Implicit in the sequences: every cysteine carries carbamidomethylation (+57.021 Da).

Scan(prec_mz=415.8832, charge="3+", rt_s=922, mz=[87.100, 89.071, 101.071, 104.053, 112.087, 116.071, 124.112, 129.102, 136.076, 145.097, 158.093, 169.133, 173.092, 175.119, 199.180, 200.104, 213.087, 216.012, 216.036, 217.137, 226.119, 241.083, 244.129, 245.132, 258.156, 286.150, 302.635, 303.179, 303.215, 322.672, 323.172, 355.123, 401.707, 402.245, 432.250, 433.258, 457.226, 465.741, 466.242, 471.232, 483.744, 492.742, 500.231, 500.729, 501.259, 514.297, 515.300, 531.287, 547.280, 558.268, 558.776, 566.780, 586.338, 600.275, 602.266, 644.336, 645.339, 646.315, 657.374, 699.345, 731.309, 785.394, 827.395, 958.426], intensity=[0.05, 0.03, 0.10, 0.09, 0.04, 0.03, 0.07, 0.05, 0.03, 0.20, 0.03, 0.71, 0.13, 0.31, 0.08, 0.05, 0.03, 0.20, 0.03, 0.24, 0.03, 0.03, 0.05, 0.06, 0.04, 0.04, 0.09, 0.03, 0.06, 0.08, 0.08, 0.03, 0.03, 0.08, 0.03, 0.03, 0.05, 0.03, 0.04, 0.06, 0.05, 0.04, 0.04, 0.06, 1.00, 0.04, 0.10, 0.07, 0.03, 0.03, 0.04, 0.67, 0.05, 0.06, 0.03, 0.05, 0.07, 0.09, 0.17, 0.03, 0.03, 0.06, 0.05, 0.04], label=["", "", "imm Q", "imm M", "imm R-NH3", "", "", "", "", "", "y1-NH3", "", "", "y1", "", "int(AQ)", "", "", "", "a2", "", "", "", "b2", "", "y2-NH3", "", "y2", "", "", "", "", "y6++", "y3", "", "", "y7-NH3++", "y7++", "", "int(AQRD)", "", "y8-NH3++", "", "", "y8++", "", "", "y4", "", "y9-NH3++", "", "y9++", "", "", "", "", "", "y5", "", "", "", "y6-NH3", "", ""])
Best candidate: LMAQRDEVQR - 99%
Modifications: none | Elemental formula: C50H88N18O17S | Backbone bonds with an ion: 9 of 9 | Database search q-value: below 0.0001 | Neutral mass: 1244.628 Da

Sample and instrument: The material is from Echinococcus multilocularis. Sample conditions: material: metacestode vesicle tissue; method: nanoLC C18, Q Exactive, data-dependent label-free. The enzyme used for digestion was trypsin. How were the ions fragmented? By HCD.